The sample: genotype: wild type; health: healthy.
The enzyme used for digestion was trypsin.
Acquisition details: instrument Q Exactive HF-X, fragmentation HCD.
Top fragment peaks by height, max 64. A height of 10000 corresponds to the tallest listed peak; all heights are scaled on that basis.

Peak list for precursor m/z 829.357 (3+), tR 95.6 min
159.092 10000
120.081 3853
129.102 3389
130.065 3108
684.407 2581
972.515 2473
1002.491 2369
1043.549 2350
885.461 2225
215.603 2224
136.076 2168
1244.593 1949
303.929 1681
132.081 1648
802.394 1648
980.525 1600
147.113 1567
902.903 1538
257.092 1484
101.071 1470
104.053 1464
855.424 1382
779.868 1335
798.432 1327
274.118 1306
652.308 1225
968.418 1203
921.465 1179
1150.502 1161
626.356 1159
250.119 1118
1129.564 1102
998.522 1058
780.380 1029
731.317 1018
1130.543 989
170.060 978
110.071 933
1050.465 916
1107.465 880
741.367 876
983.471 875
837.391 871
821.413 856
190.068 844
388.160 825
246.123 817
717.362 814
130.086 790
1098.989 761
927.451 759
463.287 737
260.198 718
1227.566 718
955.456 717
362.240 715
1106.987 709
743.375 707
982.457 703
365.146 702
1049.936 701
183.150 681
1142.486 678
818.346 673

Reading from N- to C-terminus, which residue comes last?
Lysine, i.e. K.

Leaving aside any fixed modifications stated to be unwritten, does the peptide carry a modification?
The answer is no.

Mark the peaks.
y1+ +K 147.113, y3+ +SK 362.240, y4+ +T 463.287, y5+ +Y 626.356, y6+ +D 741.367, y7+ +N 855.424, y8+ +F 1002.491, y9+ +Q 1130.543, y10+ +N 1244.593, y12++ +WQ 779.868, y13++ +D 837.391, y14++ +M 902.903, y15++ +M 968.418, y16++ +Y 1049.936, y17++ +N 1106.987, y18++ +S 1150.502, b2+ +WS 274.118, b3+ +N 388.160, y1-H2O+ 129.102, y1-NH3+ 130.086, y10-NH3+ 1227.566, a2+ 246.123, internal SNY 365.146, immonium Q 101.071, immonium M 104.053, immonium F 120.081, immonium Y 136.076, immonium W 159.092

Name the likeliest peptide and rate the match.
- WSNYMMDWQNQFNDYTSKK - 99%

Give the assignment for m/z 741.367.
m/z 741.367 = y6+; the last 6 residues (DYTSKK), charge 1+.

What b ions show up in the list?
b2 and b3.

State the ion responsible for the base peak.
The ion immonium W accounts for m/z 159.092: the immonium ion of tryptophan.